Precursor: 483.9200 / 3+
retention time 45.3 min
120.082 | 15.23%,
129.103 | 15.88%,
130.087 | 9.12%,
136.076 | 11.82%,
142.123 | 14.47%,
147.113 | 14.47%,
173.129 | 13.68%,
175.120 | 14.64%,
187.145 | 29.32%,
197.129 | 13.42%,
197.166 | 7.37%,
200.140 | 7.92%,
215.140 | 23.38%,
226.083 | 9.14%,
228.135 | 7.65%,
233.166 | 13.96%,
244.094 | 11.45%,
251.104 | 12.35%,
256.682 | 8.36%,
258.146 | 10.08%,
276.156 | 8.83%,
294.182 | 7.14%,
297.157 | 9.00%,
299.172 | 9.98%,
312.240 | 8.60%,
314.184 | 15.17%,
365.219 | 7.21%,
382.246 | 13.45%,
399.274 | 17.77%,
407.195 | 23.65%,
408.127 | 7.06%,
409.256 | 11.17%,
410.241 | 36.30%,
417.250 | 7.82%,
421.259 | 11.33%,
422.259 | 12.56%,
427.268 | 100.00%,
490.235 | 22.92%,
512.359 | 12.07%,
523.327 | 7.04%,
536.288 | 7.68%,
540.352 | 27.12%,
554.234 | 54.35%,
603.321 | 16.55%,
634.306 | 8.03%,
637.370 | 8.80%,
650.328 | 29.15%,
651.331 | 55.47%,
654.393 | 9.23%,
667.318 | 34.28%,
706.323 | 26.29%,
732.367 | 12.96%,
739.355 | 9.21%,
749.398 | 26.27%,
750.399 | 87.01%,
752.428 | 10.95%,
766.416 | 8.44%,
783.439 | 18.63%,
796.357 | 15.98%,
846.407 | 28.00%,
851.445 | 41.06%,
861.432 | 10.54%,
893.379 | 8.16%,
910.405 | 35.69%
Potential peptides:
1) KANLINELM[Oxidation]MEK: 90%
2) KANLINELMM[Oxidation]EK: 5%
The doubt is over which residue is modified.
Modified residues: oxidation on M9 | Molecular formula: C61H108N16O20S2 | Precursor mass error: +1.0 ppm | Matched intensity: 51% | Bond coverage: 10 of 11 | Protein: Protein phosphatase 1E (PPM1E, Q8WY54) | Protein's organism: Homo sapiens | Order taken from the database: K1-A2
Peak annotations (best match): 147.113 y1 +K, 276.156 y2 +E, 407.195 y3 +M, 554.234 y4 +M[Oxidation], 667.318 y5 +L, 796.357 y6 +E, 910.405 y7 +N, 200.140 b2 +KA, 314.184 b3 +N, 427.268 b4 +L, 540.352 b5 +I, 654.393 b6 +N, 783.439 b7 +E, 129.103 y1-H2O, 130.087 y1-NH3, 258.146 y2-H2O, 490.235 y4-CH4SO, 603.321 y5-CH4SO, 732.367 y6-CH4SO, 846.407 y7-CH4SO, 893.379 y7-NH3, 297.157 b3-NH3, 409.256 b4-H2O, 410.241 b4-NH3, 523.327 b5-NH3, 637.370 b6-NH3, 766.416 b7-NH3, 399.274 a4, 512.359 a5, 299.172 int(ANL), 408.127 int(M[Oxidation]ME)

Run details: Origin (species): Homo sapiens. Protein digestion was performed with trypsin. Fragmentation used: HCD.